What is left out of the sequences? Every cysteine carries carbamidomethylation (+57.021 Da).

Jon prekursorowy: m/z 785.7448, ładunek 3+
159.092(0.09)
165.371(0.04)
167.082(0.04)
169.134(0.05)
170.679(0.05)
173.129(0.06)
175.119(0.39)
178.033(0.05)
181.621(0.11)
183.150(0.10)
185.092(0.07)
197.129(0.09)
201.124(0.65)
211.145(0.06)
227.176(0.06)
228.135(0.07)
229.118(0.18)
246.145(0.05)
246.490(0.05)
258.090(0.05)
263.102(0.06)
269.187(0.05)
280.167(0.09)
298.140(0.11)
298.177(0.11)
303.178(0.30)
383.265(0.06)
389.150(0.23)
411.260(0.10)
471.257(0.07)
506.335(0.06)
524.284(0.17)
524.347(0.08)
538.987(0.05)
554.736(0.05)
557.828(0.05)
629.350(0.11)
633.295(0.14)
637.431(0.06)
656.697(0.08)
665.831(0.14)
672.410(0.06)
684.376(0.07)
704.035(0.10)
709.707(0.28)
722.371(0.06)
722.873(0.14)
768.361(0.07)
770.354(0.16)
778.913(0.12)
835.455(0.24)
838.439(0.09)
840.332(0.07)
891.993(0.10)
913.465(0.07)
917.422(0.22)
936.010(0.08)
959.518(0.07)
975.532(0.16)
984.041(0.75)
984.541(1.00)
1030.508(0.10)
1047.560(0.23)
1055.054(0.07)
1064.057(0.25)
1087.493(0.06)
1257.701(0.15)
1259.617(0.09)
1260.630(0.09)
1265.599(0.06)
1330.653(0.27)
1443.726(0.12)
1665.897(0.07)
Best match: DICPSILLLAQTLFHSQDQR
Chance of being right: 0.99
PTMs: only the fixed ones
Formula: C103H167N29O32S
Matched intensity: 68%
Backbone bonds with an ion: 14 of 19
Precursor neutral mass: 2354.213 Da
Residues whose order the peaks leave open: D1-I2, P4-S5, Q11-T12, S16-D18
Peak labels: 167.082: int(PS-H2O), 175.119: y1, 185.092: int(PS), 201.124: a2, 227.176: int(IL), 229.118: b2, 258.090: int(CP), 280.167: int(PSI-H2O), 298.177: int(PSI), 303.178: y2, 389.150: b3, 411.260: int(PSIL), 524.347: int(PSILL), 633.295: y5, 637.431: int(PSILLL), 665.831: y11 2+, 709.707: y18 3+, 722.371: y12 2+, 770.354: y6, 778.913: y13 2+, 835.455: y14 2+, 891.993: y15 2+, 917.422: y7, 975.532: y17-NH3 2+, 984.041: y17 2+, 984.541: y17 2+ 13C, 1030.508: y8, 1055.054: y18-H2O 2+, 1064.057: y18 2+, 1259.617: y10, 1260.630: y10 13C, 1330.653: y11, 1443.726: y12

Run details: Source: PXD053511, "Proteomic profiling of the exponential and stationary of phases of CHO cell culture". The sample was sourced from Cricetulus griseus. Sample details: strain: CHO-K1GS (non-antibody producing); material: cell pellet; medium: CD FortiCHO with 4 mM L-glutamine; treatment: cycloheximide before harvest; dose: 100 µg/ml for 5 min; time: 96 h (exponential phase). The digest was prepared with trypsin. Instrument used: Orbitrap Eclipse. Fragmentation used: HCD.